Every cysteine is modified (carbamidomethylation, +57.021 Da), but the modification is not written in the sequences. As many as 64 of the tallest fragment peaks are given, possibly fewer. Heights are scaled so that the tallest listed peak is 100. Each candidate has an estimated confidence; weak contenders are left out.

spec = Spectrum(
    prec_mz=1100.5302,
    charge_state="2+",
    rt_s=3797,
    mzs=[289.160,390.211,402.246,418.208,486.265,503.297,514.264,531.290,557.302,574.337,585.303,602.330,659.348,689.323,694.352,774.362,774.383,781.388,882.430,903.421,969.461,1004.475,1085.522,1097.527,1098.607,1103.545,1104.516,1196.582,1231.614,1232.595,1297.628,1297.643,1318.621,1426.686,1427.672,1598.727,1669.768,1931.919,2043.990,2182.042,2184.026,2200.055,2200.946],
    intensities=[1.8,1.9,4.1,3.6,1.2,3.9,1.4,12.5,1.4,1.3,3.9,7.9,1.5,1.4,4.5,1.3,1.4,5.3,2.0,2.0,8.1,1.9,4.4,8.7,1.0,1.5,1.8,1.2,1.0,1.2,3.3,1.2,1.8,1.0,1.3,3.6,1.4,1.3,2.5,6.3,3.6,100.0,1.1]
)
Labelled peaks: 289.16 y2+ | 390.21 a4+ | 402.25 y3+ | 418.21 b4+ | 503.30 a5+ | 514.26 b5-NH3+ | 531.29 b5+ | 574.34 a6+ | 585.30 b6-NH3+ | 602.33 b6+ | 659.35 b7+ | 694.35 y5+ | 774.38 b8+ | 781.39 y6+ | 882.43 y7+ | 903.42 b9+ | 969.46 y8+ | 1004.48 b10+ | 1085.52 b11-H2O+ | 1097.53 y9+ | 1103.55 b11+ | 1196.58 y10+ | 1231.61 b12+ | 1297.64 y11+ | 1318.62 b13+ | 1426.69 y12+ | 1598.73 y14+ | 1669.77 b16+ | 2043.99 y18+ | 2200.06 precursor+
Candidate peptides: {"GVNFIAGDETVQSTSYEINR": "almost certain"}
Molecular formula: C94H146N26O35
Theoretical neutral mass: 2199.0444 Da
Mass error: +0.7 ppm
Bonds covered: 16 of 19
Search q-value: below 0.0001
Protein: TonB-linked outer membrane protein, SusC/RagA family (SAMN05444388_101374, A0A1M5GE35)
Measured neutral mass: 2199.046 Da
Stretches of unproven order: G1-V2, N3-F4, N19-R20

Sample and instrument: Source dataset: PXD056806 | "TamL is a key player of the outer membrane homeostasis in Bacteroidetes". Sampled organism(s): Flavobacterium johnsoniae. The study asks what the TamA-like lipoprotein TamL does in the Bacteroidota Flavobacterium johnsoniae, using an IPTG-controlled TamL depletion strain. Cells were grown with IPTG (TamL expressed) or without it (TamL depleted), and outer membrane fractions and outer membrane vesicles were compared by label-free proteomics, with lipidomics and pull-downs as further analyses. Sample details: medium: CYE medium. The protease here was trypsin. Note that the instrument was timsTOF Pro.